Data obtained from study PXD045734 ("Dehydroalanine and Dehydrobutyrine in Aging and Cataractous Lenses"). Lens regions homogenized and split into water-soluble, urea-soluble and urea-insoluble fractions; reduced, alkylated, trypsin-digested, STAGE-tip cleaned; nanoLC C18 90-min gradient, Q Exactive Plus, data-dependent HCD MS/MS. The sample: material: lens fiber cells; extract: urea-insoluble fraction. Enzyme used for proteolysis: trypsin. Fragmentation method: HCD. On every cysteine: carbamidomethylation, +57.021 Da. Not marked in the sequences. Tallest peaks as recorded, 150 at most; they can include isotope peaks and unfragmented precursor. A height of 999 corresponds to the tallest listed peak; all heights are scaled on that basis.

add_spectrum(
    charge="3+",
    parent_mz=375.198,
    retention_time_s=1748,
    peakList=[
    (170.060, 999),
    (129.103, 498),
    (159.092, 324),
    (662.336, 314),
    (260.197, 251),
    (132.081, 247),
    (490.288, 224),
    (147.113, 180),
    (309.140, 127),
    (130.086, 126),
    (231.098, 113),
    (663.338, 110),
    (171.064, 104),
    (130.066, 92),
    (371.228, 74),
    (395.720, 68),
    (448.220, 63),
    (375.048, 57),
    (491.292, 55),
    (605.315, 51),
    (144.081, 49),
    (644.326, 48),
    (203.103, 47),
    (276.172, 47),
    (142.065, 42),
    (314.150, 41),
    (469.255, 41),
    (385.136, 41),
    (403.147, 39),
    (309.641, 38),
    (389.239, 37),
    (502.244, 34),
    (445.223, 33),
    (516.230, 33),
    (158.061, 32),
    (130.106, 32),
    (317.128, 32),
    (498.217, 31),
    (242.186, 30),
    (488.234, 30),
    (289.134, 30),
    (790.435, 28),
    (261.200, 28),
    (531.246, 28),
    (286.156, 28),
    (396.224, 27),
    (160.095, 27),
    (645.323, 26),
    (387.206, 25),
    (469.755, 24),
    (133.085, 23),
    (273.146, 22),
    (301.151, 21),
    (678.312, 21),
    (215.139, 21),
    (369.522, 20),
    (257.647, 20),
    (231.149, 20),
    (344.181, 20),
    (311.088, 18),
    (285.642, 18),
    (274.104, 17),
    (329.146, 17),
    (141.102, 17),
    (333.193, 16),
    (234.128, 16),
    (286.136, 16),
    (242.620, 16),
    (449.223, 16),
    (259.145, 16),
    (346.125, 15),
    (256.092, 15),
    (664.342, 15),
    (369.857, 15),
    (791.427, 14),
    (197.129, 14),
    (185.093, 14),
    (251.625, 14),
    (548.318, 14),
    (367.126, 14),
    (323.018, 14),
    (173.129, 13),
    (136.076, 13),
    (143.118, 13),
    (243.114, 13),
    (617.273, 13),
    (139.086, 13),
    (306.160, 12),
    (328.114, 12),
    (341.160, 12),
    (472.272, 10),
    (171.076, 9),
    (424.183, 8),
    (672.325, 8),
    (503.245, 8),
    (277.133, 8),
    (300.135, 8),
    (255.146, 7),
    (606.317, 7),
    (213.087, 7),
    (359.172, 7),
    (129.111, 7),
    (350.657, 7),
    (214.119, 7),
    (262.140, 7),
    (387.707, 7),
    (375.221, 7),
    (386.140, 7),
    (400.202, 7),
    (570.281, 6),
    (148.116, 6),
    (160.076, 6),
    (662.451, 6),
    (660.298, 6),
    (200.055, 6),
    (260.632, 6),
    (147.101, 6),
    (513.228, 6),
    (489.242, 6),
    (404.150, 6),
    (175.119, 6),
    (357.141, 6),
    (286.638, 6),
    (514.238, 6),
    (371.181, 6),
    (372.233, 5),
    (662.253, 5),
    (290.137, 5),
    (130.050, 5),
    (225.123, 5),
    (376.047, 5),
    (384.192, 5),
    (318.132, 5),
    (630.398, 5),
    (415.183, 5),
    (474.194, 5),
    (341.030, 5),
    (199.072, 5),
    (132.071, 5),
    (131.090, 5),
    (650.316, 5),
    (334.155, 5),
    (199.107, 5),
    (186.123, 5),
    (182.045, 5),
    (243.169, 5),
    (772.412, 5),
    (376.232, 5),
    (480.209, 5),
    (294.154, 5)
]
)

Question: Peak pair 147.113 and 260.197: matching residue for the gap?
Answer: The spacing of 113.084 matches leucine or isoleucine (L/I), whose residue mass is 113.084.

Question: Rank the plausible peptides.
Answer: WFKGN(deam)TELK - 99%

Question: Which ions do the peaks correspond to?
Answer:
147.11: y_1
260.20: y_2
389.24: y_3
490.29: y_4
605.32: y_5
662.34: y_6
790.44: y_7
395.72: y_7++
469.26: y_8++
334.16: b_2
129.10: y_1-H2O
130.09: y_1-NH3
242.19: y_2-H2O
243.17: y_2-NH3
371.23: y_3-H2O
294.15: y_5-H2O++
644.33: y_6-H2O
387.21: y_7-NH3++
445.22: b_3-NH3
502.24: b_4-NH3
251.63: b_4-NH3++
617.27: b_5-NH3
309.14: b_5-NH3++
359.17: b_6-H2O++
424.18: b_7-NH3++
306.16: a_2
369.52: prec-NH3+++
256.09: internal GN(deam)T-H2O
274.10: internal GN(deam)T
301.15: internal KGN(deam)
328.11: internal N(deam)TE-H2O
333.19: internal FKG
344.18: internal TEL
346.13: internal N(deam)TE
403.15: internal GN(deam)TE
448.22: internal FKGN(deam)
159.09: Imm-W
131.09: y_1-NH3 isotope
148.12: y_1 isotope
160.10: Imm-W isotope
261.20: y_2 isotope
309.64: b_5-NH3++ isotope
369.86: prec-NH3+++ isotope
372.23: y_3-H2O isotope
387.71: y_7-NH3++ isotope
396.22: y_7++ isotope
404.15: internal GN(deam)TE isotope
449.22: internal FKGN(deam) isotope
469.76: y_8++ isotope
491.29: y_4 isotope
503.25: b_4-NH3 isotope
606.32: y_5 isotope
663.34: y_6 isotope
664.34: y_6 2nd isotope

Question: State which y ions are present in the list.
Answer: y1, y2, y3, y4, y5, y6, y7 and y8.

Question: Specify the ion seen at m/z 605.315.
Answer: Identity of m/z 605.315: y_5 - the last 5 residues (NTELK), charge 1+.

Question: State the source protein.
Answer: Cell adhesion molecule 1 (CADM1, Q9BY67), residues 179 to 187.

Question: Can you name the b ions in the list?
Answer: b2.